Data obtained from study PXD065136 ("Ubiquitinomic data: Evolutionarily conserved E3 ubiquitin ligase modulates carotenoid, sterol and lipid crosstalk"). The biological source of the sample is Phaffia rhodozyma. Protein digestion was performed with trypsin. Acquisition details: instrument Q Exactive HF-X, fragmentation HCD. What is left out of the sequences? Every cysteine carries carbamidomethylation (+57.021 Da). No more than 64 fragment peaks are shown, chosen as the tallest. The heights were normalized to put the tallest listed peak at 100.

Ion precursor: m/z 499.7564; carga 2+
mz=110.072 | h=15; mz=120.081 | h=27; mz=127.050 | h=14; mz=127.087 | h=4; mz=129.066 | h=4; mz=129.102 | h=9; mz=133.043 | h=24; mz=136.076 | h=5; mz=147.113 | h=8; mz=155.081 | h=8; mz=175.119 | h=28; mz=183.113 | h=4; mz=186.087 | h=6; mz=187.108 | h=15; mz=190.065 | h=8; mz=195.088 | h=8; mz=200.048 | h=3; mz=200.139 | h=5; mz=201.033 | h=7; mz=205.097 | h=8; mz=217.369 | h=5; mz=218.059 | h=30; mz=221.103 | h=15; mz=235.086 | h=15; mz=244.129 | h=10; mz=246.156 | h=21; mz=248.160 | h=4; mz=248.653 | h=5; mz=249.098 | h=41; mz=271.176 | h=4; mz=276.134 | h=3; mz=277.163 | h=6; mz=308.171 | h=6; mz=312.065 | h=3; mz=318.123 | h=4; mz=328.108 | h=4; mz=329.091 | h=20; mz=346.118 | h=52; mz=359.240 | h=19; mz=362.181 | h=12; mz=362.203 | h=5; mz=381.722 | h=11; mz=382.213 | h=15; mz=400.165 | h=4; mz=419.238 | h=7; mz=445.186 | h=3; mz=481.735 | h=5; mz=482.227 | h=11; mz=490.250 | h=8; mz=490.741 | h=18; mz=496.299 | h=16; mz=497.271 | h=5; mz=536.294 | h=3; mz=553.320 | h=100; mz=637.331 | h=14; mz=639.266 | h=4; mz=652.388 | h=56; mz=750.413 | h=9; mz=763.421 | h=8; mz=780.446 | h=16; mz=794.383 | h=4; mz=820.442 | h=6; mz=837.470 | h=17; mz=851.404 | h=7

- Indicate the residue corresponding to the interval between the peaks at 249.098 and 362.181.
  The peaks are 113.083 apart, matching leucine or isoleucine (L/I) with residue mass 113.084.

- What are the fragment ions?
  - 110.072: Imm-H
- 120.081: Imm-F
- 129.102: y1-18
- 147.113: y1
- 221.103: a2
- 248.160: y2
- 249.098: b2
- 362.181: b3
- 362.203: y3
- 637.331: y5
- 750.413: y6

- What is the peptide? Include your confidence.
  (pyro)-QHLFQNTK, 99%

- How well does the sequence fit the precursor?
  Compared with the calculated m/z (499.7563), the error amounts to +0.1 ppm.